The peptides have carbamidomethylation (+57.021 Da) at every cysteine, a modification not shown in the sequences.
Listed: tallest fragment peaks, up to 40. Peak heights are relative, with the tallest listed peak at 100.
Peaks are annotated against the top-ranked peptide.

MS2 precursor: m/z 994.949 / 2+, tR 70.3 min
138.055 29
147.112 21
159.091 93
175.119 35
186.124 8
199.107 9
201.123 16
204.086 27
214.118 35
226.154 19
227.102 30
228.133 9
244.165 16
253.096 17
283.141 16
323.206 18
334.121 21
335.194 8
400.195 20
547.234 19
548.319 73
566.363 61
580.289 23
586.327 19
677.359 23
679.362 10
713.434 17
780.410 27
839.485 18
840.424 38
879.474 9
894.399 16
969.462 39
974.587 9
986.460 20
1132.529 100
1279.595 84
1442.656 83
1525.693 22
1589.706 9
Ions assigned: 175.119: y1; 548.319: y4; 677.359: y5; 840.424: y6; 969.462: y7; 1132.529: y8; 1279.595: y9; 1442.656: y10; 1589.706: y11; 214.118: b2; 400.195: b3; 547.234: b4; 1525.693: y11-64; 186.124: a2; 199.107: internal-EP-28; 227.102: internal-EP; 334.121: internal-WM[Oxidation]; 159.091: imm W
Proposed sequence: VNWM[Oxidation]YFYEYEPIYR [99%]
Chemical formula: C97H125N19O25S | Theoretical neutral mass: 1987.8815 Da | Protein: UDP-GalNAc:beta-1,3-N-acetylgalactosaminyltransferase 1 (B3GALNT1, O75752) | Protein positions: 47-60 | Protein's organism: Homo sapiens | Neutral mass: 1987.883 Da

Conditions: Material from Homo sapiens was analysed. Digestion was done with trypsin. The peptide ions were fragmented by HCD.